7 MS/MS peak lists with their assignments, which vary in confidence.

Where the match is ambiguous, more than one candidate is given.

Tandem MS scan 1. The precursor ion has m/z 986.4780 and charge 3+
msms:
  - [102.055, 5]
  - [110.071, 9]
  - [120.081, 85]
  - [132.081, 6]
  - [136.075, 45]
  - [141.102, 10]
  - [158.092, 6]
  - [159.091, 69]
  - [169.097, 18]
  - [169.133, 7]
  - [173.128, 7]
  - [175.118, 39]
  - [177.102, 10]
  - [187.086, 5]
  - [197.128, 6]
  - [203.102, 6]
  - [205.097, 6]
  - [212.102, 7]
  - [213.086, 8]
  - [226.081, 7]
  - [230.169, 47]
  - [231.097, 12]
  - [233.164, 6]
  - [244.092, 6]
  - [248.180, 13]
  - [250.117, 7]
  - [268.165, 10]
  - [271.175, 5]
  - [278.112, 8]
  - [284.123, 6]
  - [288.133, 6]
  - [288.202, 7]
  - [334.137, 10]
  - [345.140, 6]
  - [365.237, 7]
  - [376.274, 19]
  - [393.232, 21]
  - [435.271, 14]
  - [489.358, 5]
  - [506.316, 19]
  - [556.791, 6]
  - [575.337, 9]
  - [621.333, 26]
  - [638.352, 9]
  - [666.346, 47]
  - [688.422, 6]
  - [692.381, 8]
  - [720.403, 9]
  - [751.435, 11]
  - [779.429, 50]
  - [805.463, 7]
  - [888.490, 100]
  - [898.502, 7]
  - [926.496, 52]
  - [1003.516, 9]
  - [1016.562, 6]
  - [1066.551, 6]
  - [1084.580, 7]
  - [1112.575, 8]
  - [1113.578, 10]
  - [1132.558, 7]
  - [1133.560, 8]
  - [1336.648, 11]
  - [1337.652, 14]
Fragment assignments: immonium E (102.055), immonium F (120.081), immonium Y (136.075), PA-CO internal (141.102), y1-NH3 (158.092), immonium W (159.091), PA internal (169.097), y1 (175.118), GF-CO internal (177.102), TE-CO internal (203.102), GF internal (205.097), DP internal (213.086), EN-H2O internal (226.081), intact tag (230.169), TE internal (231.097), EN internal (244.092), NY-CO internal (250.117), PAV internal (268.165), y2-NH3 (271.175), NY internal (278.112), DPA internal (284.123), WT internal (288.133), y2 (288.202), GFE internal (334.137), TEN internal (345.140), a1 (365.237), b1 (393.232), y3 (435.271), b2 (506.316), y5 (621.333), a3 (638.352), b3 (666.346), y6 (720.403), a4 (751.435), b4 (779.429), y8 (888.490), a5 (898.502), b5 (926.496), y9 (1003.516), a6 (1084.580), b6 (1112.575), b6 M+1 (1113.578), y10 (1132.558), y10 M+1 (1133.560), y12 (1336.648), y12 M+1 (1337.652)
Putative peptide: (tmt)-YLC(cam)IFWTENYGFEDPAVGEFLR via the M+2 peak
Conf.: fairly high
Modifications: a TMT 6/10/11-plex tag on the N-terminus and carbamidomethylation on C3 | Protein match: 2'-5'-oligoadenylate synthase 3 (Oas3, Q8VI93) | Location: 262-283 | Organism: Mus musculus

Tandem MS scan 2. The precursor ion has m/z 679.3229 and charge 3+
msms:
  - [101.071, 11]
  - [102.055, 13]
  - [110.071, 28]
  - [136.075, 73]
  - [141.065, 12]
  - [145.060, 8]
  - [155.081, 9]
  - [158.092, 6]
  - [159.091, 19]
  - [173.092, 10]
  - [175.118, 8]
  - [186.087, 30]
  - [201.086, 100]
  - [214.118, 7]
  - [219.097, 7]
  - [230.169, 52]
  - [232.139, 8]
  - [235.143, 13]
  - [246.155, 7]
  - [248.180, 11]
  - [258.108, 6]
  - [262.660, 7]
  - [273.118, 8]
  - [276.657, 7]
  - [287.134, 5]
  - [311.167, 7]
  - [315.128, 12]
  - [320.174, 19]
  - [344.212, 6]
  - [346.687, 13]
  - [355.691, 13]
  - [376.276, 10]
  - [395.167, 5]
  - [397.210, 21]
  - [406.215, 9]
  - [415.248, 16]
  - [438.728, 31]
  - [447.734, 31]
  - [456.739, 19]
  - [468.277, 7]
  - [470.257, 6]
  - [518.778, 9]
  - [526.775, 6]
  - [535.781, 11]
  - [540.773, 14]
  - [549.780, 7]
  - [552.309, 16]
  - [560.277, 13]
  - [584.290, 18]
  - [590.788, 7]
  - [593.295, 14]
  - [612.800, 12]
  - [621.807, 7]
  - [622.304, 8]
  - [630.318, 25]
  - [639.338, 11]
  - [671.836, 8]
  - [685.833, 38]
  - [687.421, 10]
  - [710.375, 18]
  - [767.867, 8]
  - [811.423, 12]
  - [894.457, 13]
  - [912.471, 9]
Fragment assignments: immonium Q (101.071), immonium E (102.055), immonium H (110.071), immonium Y (136.075), SG internal (145.060), AT-H2O internal (155.081), GQ-CO internal (158.092), immonium W (159.091), AT internal (173.092), GQ internal (186.087), y2-H2O (201.086), VGG internal (214.118), y2 (219.097), intact tag (230.169), GAE internal (258.108), SGQ internal (273.118), b3 2+ (276.657), b4-H2O 2+ (311.167), GGAE internal (315.128), b4 2+ (320.174), b1 (344.212), b5-H2O 2+ (346.687), b5 2+ (355.691), b6-H2O 2+ (397.210), b6 2+ (406.215), b2 (415.248), b7-H2O 2+ (447.734), b7 2+ (456.739), b8-H2O 2+ (540.773), b8 2+ (549.780), b3 (552.309), b9-H2O 2+ (584.290), b9 2+ (593.295), b10-H2O 2+ (612.800), b10 2+ (621.807), b10 2+ M+1 (622.304), b4 (639.338), b11 2+ (685.833), b5 (710.375), b6 (811.423), b7-H2O (894.457), b7 (912.471)
Putative peptide: (tmt)-NAHSATTWSGQYVGGAEA
Conf.: high
Modifications: a TMT 6/10/11-plex tag on the N-terminus | Protein match: Streptavidin (P22629) | Location: 109-126 | Organism: Streptomyces avidinii | Peptide ends: one end was not made by the enzyme

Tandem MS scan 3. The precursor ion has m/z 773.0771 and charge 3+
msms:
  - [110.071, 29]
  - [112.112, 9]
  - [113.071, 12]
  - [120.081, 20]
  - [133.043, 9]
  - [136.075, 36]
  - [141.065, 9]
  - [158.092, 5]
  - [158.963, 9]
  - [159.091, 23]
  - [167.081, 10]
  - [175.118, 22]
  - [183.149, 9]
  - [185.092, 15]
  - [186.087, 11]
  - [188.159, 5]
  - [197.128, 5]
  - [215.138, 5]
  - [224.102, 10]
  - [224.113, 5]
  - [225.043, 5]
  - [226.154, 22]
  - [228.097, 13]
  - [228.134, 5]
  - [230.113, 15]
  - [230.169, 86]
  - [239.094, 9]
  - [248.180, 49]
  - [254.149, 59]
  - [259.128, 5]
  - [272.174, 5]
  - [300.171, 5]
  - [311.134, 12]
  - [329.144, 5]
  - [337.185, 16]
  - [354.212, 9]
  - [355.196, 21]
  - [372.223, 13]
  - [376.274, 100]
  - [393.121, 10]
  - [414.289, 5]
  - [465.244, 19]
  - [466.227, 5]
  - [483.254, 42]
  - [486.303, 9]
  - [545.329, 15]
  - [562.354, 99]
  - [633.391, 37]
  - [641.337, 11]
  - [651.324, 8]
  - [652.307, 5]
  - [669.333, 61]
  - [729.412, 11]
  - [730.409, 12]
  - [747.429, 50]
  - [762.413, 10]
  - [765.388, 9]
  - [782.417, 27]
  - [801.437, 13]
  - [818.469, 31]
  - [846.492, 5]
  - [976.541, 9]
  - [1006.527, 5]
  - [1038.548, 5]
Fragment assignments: immonium F (120.081), immonium C(cam) (133.043), immonium Y (136.075), y1-NH3 (158.092), y1 (175.118), intact tag (230.169), b2 (414.289), y4 (486.303), b3 (545.329), b5-H2O (729.412), b5-H2O M+1 (730.409), b5 (747.429), y6 (762.413), b6 (846.492), b7 (1006.527)
Putative peptide: (tmt)-ALMTTVC(cam)YSAIIFETPLR via the M+2 peak
Conf.: medium

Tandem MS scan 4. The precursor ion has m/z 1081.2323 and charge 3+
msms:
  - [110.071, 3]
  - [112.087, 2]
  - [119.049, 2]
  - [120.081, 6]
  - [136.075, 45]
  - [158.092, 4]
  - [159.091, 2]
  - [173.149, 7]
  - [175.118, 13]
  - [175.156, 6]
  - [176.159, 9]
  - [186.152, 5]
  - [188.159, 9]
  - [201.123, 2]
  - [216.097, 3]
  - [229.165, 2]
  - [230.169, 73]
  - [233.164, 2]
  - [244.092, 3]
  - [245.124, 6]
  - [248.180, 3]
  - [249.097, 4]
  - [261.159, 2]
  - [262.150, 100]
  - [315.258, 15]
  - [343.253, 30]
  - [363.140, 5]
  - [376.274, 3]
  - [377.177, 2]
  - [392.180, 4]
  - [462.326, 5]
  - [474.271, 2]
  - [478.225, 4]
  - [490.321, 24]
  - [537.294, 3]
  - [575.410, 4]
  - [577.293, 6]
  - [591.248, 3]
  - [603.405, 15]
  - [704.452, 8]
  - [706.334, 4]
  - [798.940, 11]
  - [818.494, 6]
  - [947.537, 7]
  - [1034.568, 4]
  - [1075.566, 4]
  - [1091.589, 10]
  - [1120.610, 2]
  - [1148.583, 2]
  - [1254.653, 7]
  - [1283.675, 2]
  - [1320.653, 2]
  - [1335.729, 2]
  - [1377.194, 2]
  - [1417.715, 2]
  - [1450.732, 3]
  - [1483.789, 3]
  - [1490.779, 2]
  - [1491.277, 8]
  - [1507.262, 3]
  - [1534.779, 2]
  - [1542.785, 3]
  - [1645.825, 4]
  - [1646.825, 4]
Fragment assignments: immonium R-NH3 (112.087), immonium F (120.081), immonium Y (136.075), y1-NH3 (158.092), y1 (175.118), IS internal (201.123), TN internal (216.097), intact tag (230.169), FL-CO internal (233.164), NE internal (244.092), y2-NH3 (245.124), FL internal (261.159), y2 (262.150), a1 (315.258), b1 (343.253), y3 (377.177), YLD internal (392.180), a2 (462.326), y4 (478.225), b2 (490.321), a3 (575.410), y5 (577.293), b3 (603.405), b4 (704.452), y11 2+ (798.940), b5 (818.494), b6 (947.537), b7 (1034.568), parent-NH3 3+ (1075.566), b8 (1091.589), y7 (1120.610), b9 (1254.653), y8 (1283.675), b10 (1417.715), y10 (1483.789), b21 2+ (1490.779), b12 (1645.825), b12 M+1 (1646.825)
Putative peptide: (tmt)-LFLTNESGYYLDISLYK(tmt)E(cam)VTDSR
Conf.: medium

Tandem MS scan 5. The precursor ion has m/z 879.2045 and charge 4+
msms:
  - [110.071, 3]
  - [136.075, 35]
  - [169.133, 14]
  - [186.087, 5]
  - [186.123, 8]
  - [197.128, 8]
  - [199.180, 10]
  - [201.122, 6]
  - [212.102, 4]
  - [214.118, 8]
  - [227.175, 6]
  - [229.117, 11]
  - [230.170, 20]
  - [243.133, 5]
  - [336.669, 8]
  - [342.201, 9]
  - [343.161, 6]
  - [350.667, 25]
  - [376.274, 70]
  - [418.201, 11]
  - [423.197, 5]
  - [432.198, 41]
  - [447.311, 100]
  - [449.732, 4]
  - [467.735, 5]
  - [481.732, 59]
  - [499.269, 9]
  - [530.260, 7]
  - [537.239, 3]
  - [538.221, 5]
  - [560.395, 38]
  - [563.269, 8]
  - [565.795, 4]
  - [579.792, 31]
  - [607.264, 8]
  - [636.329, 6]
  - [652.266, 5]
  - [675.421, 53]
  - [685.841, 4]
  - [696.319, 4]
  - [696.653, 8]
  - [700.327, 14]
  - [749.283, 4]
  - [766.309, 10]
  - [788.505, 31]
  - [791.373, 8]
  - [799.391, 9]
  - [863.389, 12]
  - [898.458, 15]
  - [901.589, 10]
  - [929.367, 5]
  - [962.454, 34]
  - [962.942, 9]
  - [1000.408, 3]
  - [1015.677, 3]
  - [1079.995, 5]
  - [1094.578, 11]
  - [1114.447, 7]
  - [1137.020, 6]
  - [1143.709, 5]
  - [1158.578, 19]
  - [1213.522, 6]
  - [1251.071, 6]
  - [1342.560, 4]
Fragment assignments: immonium H (110.071), immonium Y (136.075), VP-CO internal (169.133), AN internal (186.087), NV-CO internal (186.123), VP internal (197.128), LI-CO internal (199.180), VE-CO internal (201.122), PGG internal (212.102), NV internal (214.118), LI internal (227.175), VE internal (229.117), intact tag (230.170), EL internal (243.133), VEL internal (342.201), NVE internal (343.161), b4 2+ (350.667), y1 (376.274), b5-H2O 2+ (423.197), b5 2+ (432.198), y2 (447.311), b6 2+ (481.732), b3-CH4SO (499.269), b7 2+ (530.260), PGGPN(deam)N internal (538.221), y3 (560.395), b3 (563.269), b8 2+ (579.792), b4-CH4SO (636.329), y4 (675.421), b4 (700.327), y5 (788.505), b13 2+ (791.373), b5-CH4SO (799.391), b5 (863.389), b6-CH4SO (898.458), y6 (901.589), b6 (962.454), b8-CH4SO (1094.578), y8 (1143.709), b8 (1158.578)
Putative peptide: (tmt)-M(ox)ADHYVPVPGGPN(deam)NNNYANVELILDIAK(tmt)
Conf.: low
Could also be: (tmt)-M(ox)ADHYVPVPGGPNNN(deam)NYANVELILDIAK(tmt) - very low; (tmt)-M(ox)ADHYVPVPGGPNN(deam)NNYANVELILDIAK(tmt) - very low; (tmt)-M(ox)ADHYVPVPGGPNNNN(deam)YANVELILDIAK(tmt) - very low
Too few site-determining ions to place the modification firmly.

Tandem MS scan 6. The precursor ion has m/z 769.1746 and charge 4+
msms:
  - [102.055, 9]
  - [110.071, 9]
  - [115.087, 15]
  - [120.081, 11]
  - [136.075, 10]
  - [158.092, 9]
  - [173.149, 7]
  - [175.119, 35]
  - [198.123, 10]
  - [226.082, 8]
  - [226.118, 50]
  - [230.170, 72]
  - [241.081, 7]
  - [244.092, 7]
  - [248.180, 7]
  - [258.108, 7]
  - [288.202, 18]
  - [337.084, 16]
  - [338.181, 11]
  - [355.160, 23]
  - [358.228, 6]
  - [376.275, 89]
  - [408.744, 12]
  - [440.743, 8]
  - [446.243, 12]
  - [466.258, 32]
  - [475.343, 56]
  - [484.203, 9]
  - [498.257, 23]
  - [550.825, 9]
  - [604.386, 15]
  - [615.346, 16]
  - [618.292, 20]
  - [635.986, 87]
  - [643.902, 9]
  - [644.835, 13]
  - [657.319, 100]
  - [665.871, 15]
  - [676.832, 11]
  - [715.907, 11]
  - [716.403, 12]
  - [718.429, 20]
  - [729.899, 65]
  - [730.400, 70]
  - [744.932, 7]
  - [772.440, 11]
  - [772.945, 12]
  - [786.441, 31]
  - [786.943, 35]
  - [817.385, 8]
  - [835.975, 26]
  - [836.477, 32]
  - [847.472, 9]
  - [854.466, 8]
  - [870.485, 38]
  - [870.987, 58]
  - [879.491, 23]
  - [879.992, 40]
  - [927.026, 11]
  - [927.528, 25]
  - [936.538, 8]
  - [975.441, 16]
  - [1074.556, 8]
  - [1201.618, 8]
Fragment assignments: immonium E (102.055), intact tag (230.170), PQE internal (355.160), b1 (358.228), y1 (376.275), y2 (475.343), PQEE internal (484.203), b5 2+ (550.825), y3 (604.386), b6 2+ (615.346), b7 2+ (665.871), y4 (718.429), b8 2+ (729.899), b8 2+ M+1 (730.400), b9 2+ (786.441), b9 2+ M+1 (786.943), b10 2+ (835.975), b10 2+ M+1 (836.477), y5 (847.472), b11-H2O 2+ (870.485), b11-H2O 2+ M+1 (870.987), b11 2+ (879.491), b11 2+ M+1 (879.992), b12-H2O 2+ (927.026), b12-NH3 2+ (927.528), y8 (1201.618)
Putative peptide: (tmt)-QQQEK(tmt)ETQIVSLPQEENEVK(tmt) via the M+2 peak
Conf.: high
Modifications: a TMT 6/10/11-plex tag on the N-terminus, a TMT 6/10/11-plex tag on K5 and a TMT 6/10/11-plex tag on K20 | Protein match: Apoptotic chromatin condensation inducer in the nucleus (Acin1, Q9JIX8) | Location: 359-378 | Organism: Mus musculus

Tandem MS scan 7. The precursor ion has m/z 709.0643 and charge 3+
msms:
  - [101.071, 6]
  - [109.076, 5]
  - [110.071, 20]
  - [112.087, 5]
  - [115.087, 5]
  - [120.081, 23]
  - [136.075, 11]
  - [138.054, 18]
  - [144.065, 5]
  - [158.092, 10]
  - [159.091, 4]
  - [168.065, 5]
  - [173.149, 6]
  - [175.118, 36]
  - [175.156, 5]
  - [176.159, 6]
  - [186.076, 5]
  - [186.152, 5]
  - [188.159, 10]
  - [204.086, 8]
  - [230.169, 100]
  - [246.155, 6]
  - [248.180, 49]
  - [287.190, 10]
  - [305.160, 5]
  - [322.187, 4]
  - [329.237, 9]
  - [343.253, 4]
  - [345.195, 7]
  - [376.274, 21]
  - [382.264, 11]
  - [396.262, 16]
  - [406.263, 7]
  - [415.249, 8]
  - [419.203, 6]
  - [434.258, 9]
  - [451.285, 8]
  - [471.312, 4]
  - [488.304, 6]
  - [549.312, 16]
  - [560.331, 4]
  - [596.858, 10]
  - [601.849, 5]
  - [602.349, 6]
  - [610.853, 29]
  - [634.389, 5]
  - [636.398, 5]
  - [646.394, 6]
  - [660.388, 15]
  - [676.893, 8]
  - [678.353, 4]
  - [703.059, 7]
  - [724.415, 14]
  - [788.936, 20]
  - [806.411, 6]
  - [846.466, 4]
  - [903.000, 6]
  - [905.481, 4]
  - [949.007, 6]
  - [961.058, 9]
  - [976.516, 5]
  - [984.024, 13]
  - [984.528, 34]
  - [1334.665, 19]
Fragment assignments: immonium Q (101.071), immonium R-NH3 (112.087), immonium F (120.081), y1-NH3 (158.092), y1 (175.118), intact tag (230.169), b1 (287.190), y2-NH3 (305.160), y2 (322.187), b3 2+ (396.262), a2 (406.263), y3-NH3 (419.203), b2 (434.258), b5 2+ (488.304), y4 (549.312), b7 2+ (560.331), b8-H2O 2+ (601.849), b8-H2O 2+ M+1 (602.349), b8 2+ (610.853), b9 2+ (660.388), y5 (678.353), parent-H2O 3+ (703.059), b10 2+ (724.415), b11 2+ (788.936), y6 (806.411), y13 2+ (846.466), y7 (905.481), y12 (1334.665)
Putative peptide: (tmt)-GFK(tmt)PSSGTVQELNFR
Conf.: high
Modifications: a TMT 6/10/11-plex tag on the N-terminus and a TMT 6/10/11-plex tag on K3 | Peptide ends: one end was not made by the enzyme

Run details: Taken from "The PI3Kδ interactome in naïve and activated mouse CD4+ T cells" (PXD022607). Material from Mus musculus was analysed. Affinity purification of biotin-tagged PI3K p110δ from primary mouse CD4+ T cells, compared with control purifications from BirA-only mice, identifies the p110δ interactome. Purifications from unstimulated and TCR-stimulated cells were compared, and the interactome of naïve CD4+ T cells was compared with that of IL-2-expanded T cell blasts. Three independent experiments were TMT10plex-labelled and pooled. Sample details: material: CD4+ T cell blasts; extract: streptavidin affinity purification; mixed: p110δ-AviTag vs control pull-down, unstimulated vs TCR-stimulated. Digestion: trypsin. The instrument was Q Exactive Plus, and the fragmentation method was HCD.